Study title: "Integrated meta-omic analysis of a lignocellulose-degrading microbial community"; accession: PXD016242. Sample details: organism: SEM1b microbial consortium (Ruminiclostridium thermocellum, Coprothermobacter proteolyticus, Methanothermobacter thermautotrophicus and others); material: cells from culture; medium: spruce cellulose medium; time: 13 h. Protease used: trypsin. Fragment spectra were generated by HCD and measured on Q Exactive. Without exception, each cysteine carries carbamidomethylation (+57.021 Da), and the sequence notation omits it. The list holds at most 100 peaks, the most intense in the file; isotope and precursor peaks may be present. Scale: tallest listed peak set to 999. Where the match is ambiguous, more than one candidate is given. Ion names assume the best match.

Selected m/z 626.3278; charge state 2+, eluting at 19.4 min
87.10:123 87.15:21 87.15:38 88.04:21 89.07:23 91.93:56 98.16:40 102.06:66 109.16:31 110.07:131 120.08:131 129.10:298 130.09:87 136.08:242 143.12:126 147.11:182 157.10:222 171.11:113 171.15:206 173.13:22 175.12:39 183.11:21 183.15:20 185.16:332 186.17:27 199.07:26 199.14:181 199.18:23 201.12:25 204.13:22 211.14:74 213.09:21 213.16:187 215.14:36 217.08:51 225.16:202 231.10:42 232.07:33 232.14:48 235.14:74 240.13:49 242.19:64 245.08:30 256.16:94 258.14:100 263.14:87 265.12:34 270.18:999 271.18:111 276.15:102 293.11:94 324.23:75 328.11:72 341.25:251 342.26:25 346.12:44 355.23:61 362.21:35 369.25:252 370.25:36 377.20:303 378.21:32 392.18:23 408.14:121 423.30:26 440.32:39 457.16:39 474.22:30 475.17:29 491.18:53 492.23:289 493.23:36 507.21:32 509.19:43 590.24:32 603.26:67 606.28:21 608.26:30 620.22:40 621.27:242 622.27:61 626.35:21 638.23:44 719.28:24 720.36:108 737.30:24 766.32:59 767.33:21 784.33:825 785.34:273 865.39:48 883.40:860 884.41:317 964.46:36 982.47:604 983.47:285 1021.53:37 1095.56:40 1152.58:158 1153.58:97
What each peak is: y1 +K = 147.11; y2 +E = 276.15; y3 +T = 377.20; y4 +D = 492.23; y5 +E = 621.27; y6 +Y = 784.33; y7 +V = 883.40; y8 +V = 982.47; y9 +I = 1095.56; y10 +G = 1152.58; b2 +VG = 157.10; b3 +I = 270.18; b4 +V = 369.25; y1-NH3 = 130.09; y2-H2O = 258.14; y4-H2O = 474.22; y5-H2O = 603.26; y6-H2O = 766.32; y7-H2O = 865.39; y8-H2O = 964.46; a2 = 129.10; a3 = 242.19; a4 = 341.25; int(GI-CO) = 143.12; int(GI) = 171.11; int(VV-CO) = 171.15; int(IV-CO) = 185.16; int(DT-H2O) = 199.07; int(VV) = 199.14; int(TE-H2O) = 213.09; int(IV) = 213.16; int(DT) = 217.08; int(TE) = 231.10; int(VY-CO) = 235.14; int(ED) = 245.08; int(VY) = 263.14; int(YE-CO) = 265.12; int(YE) = 293.11; int(EDT-H2O) = 328.11; int(EDT) = 346.12; int(VVY) = 362.21; int(VYE) = 392.18; int(YED) = 408.14; int(EDTE) = 475.17; int(VYED) = 507.21; int(YEDT) = 509.19; imm. D = 88.04; imm. E = 102.06; imm. Y = 136.08; int(IV-CO) 13C = 186.17; b3 13C = 271.18; a4 13C = 342.26; b4 13C = 370.25; y3 13C = 378.21; y4 13C = 493.23; y5 13C = 622.27; y6-H2O 13C = 767.33; y6 13C = 785.34; y7 13C = 884.41; y8 13C = 983.47; y10 13C = 1153.58
Candidate: VGIVVYEDTEK - 0.99
Error: +1.3 ppm; Bond coverage: 10 of 10; Source protein: Bifunctional glucose-6-phosphate/mannose-6-phosphate isomerase C-terminal domain-containing protein (COPRO5265_1302, B5YA06); Position in protein: 238-248; Precursor neutral mass: 1250.641 Da; Order taken from the database: none